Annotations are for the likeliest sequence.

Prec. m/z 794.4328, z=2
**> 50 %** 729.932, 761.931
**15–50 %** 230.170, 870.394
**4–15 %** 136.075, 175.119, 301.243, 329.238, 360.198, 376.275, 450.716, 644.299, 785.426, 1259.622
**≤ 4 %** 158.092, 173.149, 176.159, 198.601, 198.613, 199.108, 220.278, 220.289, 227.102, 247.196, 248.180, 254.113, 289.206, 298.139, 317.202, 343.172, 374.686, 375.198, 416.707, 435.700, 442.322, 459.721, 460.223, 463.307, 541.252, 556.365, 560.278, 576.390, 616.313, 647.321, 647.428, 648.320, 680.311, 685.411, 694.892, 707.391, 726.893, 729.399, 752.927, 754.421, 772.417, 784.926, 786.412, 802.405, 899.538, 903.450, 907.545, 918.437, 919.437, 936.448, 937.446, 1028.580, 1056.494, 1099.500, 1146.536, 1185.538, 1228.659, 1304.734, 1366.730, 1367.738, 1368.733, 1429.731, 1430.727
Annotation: y1 +R = 175.119, y4 +GGA = 360.198, y6 +AE = 560.278, y8 +LE = 802.405, y9 +T = 903.450, y11 +NE = 1146.536, y12 +I = 1259.622, b1 +(tmt)-V = 329.238, b2 +I = 442.322, b3 +N = 556.365, b4 +E = 685.411, b6 +TL = 899.538, b7 +E = 1028.580, b9 +AE = 1228.659, y1-17 = 158.092, y4-17 = 343.172, a1 = 301.243, precursor-18^2+ = 785.426, cleaved tag = 230.170
Potential peptides:
1. (tmt)-VINETLEAEGGAR (0.99)
Backbone bonds with an ion: 9 of 12; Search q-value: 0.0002; Organism: Oceanidesulfovibrio marinus
Likely co-fragmented peptide: (tmt)-M(ox)DGVTTSYVESVPEGPDAER, 3+, precursor 795.38. Ions: y3 = 375.198, y6 = 644.299, b4 = 648.320, y8 = 870.394, b7 = 937.446, y10 = 1056.494, y11 = 1185.538

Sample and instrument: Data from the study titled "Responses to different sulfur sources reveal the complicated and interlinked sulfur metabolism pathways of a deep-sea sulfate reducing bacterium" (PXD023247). The sample was obtained from Oceanidesulfovibrio marinus. Protease used: trypsin. Fragment spectra were generated by HCD and measured on Q Exactive Plus.